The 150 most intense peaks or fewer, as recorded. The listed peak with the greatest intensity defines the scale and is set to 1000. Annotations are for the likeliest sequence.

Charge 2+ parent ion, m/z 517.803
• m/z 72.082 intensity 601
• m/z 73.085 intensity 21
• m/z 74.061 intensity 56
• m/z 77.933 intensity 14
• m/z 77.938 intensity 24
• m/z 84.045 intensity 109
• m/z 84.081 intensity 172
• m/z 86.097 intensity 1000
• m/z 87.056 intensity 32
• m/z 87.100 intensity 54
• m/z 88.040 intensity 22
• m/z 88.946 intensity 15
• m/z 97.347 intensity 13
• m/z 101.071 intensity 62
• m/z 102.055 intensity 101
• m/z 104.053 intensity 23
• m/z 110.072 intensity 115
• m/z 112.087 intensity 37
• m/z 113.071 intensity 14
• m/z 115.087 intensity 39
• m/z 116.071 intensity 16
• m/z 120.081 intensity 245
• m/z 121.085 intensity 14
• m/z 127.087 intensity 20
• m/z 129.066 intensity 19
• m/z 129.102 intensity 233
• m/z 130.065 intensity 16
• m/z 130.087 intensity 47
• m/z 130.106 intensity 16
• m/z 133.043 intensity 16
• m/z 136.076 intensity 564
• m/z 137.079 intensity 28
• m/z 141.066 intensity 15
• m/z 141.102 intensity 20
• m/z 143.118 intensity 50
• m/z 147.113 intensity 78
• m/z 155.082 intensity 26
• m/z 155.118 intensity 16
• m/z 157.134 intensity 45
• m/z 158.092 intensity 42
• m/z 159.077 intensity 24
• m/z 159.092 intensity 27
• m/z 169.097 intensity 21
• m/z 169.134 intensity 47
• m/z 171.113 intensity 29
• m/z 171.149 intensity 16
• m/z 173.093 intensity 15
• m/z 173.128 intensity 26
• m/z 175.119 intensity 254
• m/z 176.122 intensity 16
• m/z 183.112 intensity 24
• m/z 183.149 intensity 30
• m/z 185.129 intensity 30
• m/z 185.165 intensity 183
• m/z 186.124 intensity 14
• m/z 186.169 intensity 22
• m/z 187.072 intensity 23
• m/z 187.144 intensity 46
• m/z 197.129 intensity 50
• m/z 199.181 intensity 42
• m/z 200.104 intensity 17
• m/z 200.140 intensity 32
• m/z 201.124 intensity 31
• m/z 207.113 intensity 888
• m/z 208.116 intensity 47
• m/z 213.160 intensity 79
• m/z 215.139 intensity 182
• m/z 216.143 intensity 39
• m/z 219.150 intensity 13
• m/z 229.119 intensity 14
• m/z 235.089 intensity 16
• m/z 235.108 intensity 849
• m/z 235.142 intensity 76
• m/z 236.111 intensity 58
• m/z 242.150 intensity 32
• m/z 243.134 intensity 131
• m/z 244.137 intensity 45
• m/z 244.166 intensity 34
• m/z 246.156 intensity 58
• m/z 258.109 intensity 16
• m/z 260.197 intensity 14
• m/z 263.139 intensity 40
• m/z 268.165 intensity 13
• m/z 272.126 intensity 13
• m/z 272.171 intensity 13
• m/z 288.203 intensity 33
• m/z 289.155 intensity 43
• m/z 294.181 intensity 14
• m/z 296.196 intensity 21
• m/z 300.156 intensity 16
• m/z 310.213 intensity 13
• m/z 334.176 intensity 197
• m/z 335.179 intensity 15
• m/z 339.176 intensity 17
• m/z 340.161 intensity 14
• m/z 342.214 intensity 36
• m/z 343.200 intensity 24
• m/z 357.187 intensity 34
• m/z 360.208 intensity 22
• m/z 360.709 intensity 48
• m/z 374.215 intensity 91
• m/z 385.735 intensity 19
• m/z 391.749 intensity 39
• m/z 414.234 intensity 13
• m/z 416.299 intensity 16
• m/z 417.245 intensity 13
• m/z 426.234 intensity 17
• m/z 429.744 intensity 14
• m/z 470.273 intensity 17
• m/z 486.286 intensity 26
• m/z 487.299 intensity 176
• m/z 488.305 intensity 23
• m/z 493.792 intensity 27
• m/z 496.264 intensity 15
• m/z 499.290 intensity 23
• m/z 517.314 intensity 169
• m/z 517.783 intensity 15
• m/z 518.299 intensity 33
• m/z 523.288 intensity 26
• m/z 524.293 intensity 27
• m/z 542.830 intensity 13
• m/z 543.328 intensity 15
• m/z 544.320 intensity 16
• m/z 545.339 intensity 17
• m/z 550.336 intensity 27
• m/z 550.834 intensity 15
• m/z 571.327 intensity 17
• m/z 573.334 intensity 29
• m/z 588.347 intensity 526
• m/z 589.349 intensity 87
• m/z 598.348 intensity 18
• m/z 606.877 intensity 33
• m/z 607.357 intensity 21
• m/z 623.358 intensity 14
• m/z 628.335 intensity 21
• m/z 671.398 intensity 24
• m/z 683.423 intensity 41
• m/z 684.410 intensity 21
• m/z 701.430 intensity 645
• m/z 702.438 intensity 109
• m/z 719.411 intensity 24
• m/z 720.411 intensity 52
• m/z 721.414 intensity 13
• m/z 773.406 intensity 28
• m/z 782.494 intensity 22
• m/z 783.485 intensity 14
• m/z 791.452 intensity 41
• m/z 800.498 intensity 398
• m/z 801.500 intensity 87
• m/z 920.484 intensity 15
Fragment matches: 175.119 is y1 +R | 246.156 is y2 +A | 374.215 is y3 +Q | 487.299 is y4 +L | 588.347 is y5 +T | 701.430 is y6 +L | 800.498 is y7 +V | 235.108 is b2 +AY | 334.176 is b3 +V | 158.092 is y1-NH3 | 357.187 is y3-NH3 | 470.273 is y4-NH3 | 683.423 is y6-H2O | 684.410 is y6-NH3 | 342.214 is y6-H2O 2+ | 782.494 is y7-H2O | 391.749 is y7-H2O 2+ | 207.113 is a2 | 185.165 is internal VL-CO | 187.144 is internal LT-CO | 197.129 is internal LT-H2O | 200.104 is internal QA | 213.160 is internal VL | 215.139 is internal LT | 242.150 is internal LQ | 263.139 is internal YV | 343.200 is internal TLQ | 414.234 is internal TLQA | 72.082 is V immonium | 74.061 is T immonium | 84.045 is Q-NH3 immonium | 86.097 is L/I immonium | 101.071 is Q immonium | 112.087 is R-NH3 immonium | 136.076 is Y immonium | 73.085 is V immonium 13C | 87.100 is L/I immonium 13C | 137.079 is Y immonium 13C | 176.122 is y1 13C | 186.169 is internal VL-CO 13C | 208.116 is a2 13C | 216.143 is internal LT 13C | 236.111 is b2 13C | 335.179 is b3 13C | 488.305 is y4 13C | 589.349 is y5 13C | 702.438 is y6 13C | 801.500 is y7 13C
Assignment: AYVLTLQAR
ID confidence: very strong, 99%
Chemical formula: C47H79N13O13 | Theoretical neutral mass: 1033.5920 Da | Intensity explained: 70% | Bond coverage: 7 of 8 | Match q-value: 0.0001 | Protein's organism: Moorella thermoacetica

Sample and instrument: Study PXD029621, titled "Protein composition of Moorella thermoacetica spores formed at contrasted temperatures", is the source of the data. Sample: Moorella thermoacetica ATCC 39073. Conditions of this sample: strain: ATCC 39073; material: spores; treatment: sporulation at 55 °C; medium: meat liver agar; extract: total spore protein extract. The digestion used trypsin. Measured on Exactive Plus (HCD).